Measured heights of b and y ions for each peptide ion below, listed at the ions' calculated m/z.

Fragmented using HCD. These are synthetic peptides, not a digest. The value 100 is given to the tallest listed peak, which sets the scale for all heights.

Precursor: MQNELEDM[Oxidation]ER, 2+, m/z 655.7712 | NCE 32
-----
175.12 / 16 [y1+]
260.11 / 81 [b2+]
304.16 / 5 [y2+]
374.15 / 21 [b3+]
451.20 / 20 [y3+]
503.19 / 13 [b4+]
566.22 / 33 [y4+]
590.25 / 4 [y9++]
695.27 / 55 [y5+]
808.35 / 50 [y6+]
937.39 / 24 [y7+]
1051.44 / 100 [y8+]
1179.49 / 6 [y9+]
-----

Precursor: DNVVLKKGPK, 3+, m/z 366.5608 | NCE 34
-----
147.11 / 65 [y1+]
230.08 / 69 [b2+]
244.17 / 27 [y2+]
301.19 / 70 [y3+]
329.15 / 14 [b3+]
335.73 / 31 [y6++]
385.27 / 52 [y7++]
429.28 / 58 [y4+]
434.80 / 21 [y8++]
491.82 / 15 [y9++]
557.38 / 70 [y5+]
670.46 / 100 [y6+]
769.53 / 53 [y7+]
-----

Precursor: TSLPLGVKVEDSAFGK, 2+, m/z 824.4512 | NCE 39
-----
147.11 / 39 [y1+]
189.09 / 56 [b2+]
204.13 / 100 [y2+]
302.17 / 6 [b3+]
351.20 / 69 [y3+]
399.22 / 8 [b4+]
422.24 / 16 [y4+]
490.76 / 6 [y9++]
509.27 / 40 [y5+]
568.80 / 8 [y11++]
624.30 / 20 [y6+]
625.34 / 8 [y12++]
668.40 / 3 [b7+]
673.87 / 26 [y13++]
753.34 / 33 [y7+]
852.41 / 42 [y8+]
895.56 / 3 [b9+]
980.50 / 39 [y9+]
1024.60 / 2 [b10+]
1079.57 / 9 [y10+]
1136.59 / 29 [y11+]
1139.63 / 2 [b11+]
1249.68 / 10 [y12+]
1346.73 / 20 [y13+]
-----

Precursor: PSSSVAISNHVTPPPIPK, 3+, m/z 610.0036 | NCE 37
-----
147.11 / 17 [y1+]
185.09 / 14 [b2+]
244.17 / 100 [y2+]
272.12 / 4 [b3+]
324.71 / 1 [y6++]
357.25 / 1 [y3+]
359.16 / 5 [b4+]
454.30 / 3 [y4+]
458.22 / 3 [b5+]
490.74 / 6 [b10++]
493.30 / 1 [y9++]
529.26 / 5 [b6+]
540.28 / 2 [b11++]
551.36 / 12 [y5+]
590.80 / 10 [b12++]
593.83 / 1 [y11++]
639.33 / 6 [b13++]
642.35 / 2 [b7+]
648.41 / 15 [y6+]
685.89 / 1 [y13++]
687.85 / 2 [b14++]
729.38 / 1 [b8+]
749.46 / 7 [y7+]
778.94 / 1 [y15++]
822.46 / 2 [y16++]
843.42 / 1 [b9+]
848.52 / 2 [y8+]
865.98 / 1 [y17++]
980.48 / 2 [b10+]
985.58 / 1 [y9+]
1079.55 / 1 [b11+]
1099.63 / 1 [y10+]
1180.60 / 2 [b12+]
1186.66 / 1 [y11+]
1277.65 / 1 [b13+]
1299.74 / 1 [y12+]
1370.78 / 1 [y13+]
-----

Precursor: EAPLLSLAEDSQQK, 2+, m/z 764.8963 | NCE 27
-----
147.11 / 10 [y1+]
411.22 / 12 [b4+]
490.26 / 14 [y4+]
524.31 / 13 [b5+]
605.29 / 10 [y5+]
611.34 / 7 [b6+]
664.86 / 100 [y12++]
734.33 / 16 [y6+]
805.37 / 53 [y7+]
918.45 / 31 [y8+]
1005.48 / 93 [y9+]
1118.57 / 34 [y10+]
1328.71 / 13 [y12+]
-----

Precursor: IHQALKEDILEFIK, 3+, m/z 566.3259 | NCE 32
-----
147.11 / 58 [y1+]
251.15 / 100 [b2+]
260.20 / 20 [y2+]
379.21 / 25 [b3+]
407.27 / 25 [y3+]
410.74 / 9 [b7++]
450.25 / 35 [b4+]
468.25 / 19 [b8++]
524.79 / 10 [b9++]
536.31 / 24 [y4+]
563.33 / 24 [b5+]
567.82 / 16 [y9++]
581.33 / 7 [b10++]
624.37 / 4 [y10++]
645.86 / 11 [b11++]
649.39 / 43 [y5+]
659.88 / 13 [y11++]
691.42 / 3 [b6+]
723.91 / 30 [y12++]
762.48 / 19 [y6+]
775.93 / 2 [b13++]
792.44 / 19 [y13++]
820.47 / 6 [b7+]
877.50 / 26 [y7+]
935.49 / 6 [b8+]
1006.55 / 29 [y8+]
1048.58 / 4 [b9+]
1134.64 / 8 [y9+]
1247.72 / 3 [y10+]
1290.71 / 3 [b11+]
1318.76 / 1 [y11+]
1437.77 / 2 [b12+]
-----

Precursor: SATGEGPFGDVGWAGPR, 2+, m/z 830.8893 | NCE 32
-----
159.08 / 29 [b2+]
175.12 / 8 [y1+]
260.12 / 14 [b3+]
272.17 / 8 [y2+]
317.15 / 5 [b4+]
329.19 / 28 [y3+]
400.23 / 25 [y4+]
446.19 / 7 [b5+]
503.21 / 4 [b6+]
579.79 / 23 [y11++]
586.31 / 12 [y5+]
608.30 / 18 [y12++]
643.33 / 60 [y6+]
672.82 / 1 [y13++]
701.33 / 4 [y14++]
742.40 / 63 [y7+]
747.33 / 1 [b8+]
751.85 / 5 [y15++]
857.43 / 24 [y8+]
914.45 / 81 [y9+]
1018.45 / 1 [b11+]
1061.52 / 25 [y10+]
1158.57 / 81 [y11+]
1215.59 / 100 [y12+]
1344.63 / 12 [y13+]
1401.65 / 18 [y14+]
1502.70 / 3 [y15+]
-----

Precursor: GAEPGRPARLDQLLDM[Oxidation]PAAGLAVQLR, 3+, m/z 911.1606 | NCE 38
-----
129.07 / 13 [b2+]
175.12 / 33 [y1+]
258.11 / 4 [b3+]
288.20 / 5 [y2+]
416.26 / 5 [y3+]
446.74 / 8 [b9++]
498.30 / 5 [y10++]
503.28 / 2 [b10++]
515.33 / 5 [y4+]
560.80 / 100 [b11++]
568.28 / 12 [b6+]
586.37 / 9 [y5+]
624.83 / 10 [b12++]
681.37 / 13 [b13++]
699.45 / 3 [y6+]
737.91 / 11 [b14++]
756.47 / 22 [y7+]
795.42 / 91 [b15++]
827.51 / 18 [y8+]
868.94 / 3 [b16++]
898.55 / 14 [y9+]
995.60 / 50 [y10+]
1120.59 / 3 [b11+]
1142.64 / 4 [y11+]
-----

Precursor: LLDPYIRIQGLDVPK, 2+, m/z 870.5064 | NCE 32
-----
147.11 / 22 [y1+]
227.18 / 7 [b2+]
244.17 / 100 [y2+]
342.20 / 7 [b3+]
343.23 / 12 [y3+]
458.26 / 4 [y4+]
571.34 / 2 [y5+]
628.37 / 2 [y6+]
699.39 / 3 [b12++]
699.91 / 55 [y12++]
757.42 / 3 [y13++]
869.51 / 3 [y8+]
871.50 / 2 [b7+]
984.59 / 4 [b8+]
1112.65 / 4 [b9+]
1282.75 / 2 [b11+]
1397.78 / 67 [b12+]
1398.81 / 21 [y12+]
1496.85 / 31 [b13+]
1513.84 / 3 [y13+]
-----